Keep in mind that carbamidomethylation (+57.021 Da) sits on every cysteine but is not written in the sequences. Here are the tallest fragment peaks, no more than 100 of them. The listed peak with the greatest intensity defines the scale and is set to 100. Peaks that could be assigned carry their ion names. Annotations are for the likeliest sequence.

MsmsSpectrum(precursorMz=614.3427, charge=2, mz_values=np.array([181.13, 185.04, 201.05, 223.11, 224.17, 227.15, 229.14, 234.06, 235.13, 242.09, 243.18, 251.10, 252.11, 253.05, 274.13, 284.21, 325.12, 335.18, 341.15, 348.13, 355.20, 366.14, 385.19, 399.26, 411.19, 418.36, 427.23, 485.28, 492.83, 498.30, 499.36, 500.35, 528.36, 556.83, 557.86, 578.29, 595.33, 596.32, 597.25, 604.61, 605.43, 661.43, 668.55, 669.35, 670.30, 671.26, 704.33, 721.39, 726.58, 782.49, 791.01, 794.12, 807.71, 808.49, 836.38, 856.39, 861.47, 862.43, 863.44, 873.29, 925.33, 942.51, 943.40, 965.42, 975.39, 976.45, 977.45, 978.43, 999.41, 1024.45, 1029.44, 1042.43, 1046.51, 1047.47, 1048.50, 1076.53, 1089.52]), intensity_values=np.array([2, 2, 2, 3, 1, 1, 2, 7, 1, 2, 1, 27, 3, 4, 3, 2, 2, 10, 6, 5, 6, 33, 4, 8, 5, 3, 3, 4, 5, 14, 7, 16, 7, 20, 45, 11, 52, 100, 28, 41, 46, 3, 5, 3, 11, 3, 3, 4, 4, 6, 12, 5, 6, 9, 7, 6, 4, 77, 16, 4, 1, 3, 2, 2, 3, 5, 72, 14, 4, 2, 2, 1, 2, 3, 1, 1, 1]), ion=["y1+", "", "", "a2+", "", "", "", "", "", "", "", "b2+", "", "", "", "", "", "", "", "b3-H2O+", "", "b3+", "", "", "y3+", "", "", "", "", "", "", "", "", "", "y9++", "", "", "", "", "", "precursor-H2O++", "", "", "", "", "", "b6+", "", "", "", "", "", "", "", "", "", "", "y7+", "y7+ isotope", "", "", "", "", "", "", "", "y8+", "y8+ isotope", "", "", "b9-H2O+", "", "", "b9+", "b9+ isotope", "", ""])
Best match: IHDPQLLTER[Label:13C(6)] - confident
Modified residues: a heavy SILAC label on R10; Chemical formula: C47[13C]6H88N16O17; Precursor error: -0.5 ppm; Explained intensity: 42%; Measured neutral mass: 1226.671 Da

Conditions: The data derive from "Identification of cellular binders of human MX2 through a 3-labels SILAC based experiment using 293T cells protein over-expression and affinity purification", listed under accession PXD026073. Species: Homo sapiens. The study searches for cellular proteins that bind the interferon-induced antiviral protein MX2 in human 293T cells. Tagged MX2, MX1, the MX2 R11-13A mutant, GFP or GFP fused to the MX2 amino-terminal domain, or empty vector were over-expressed in cells labelled by 3-plex SILAC, affinity purified, pooled and compared by binding protein ratios. Cleaved with trypsin. Instrument = LTQ Orbitrap Velos. Expect fragment mass errors of up to 0.5 m/z.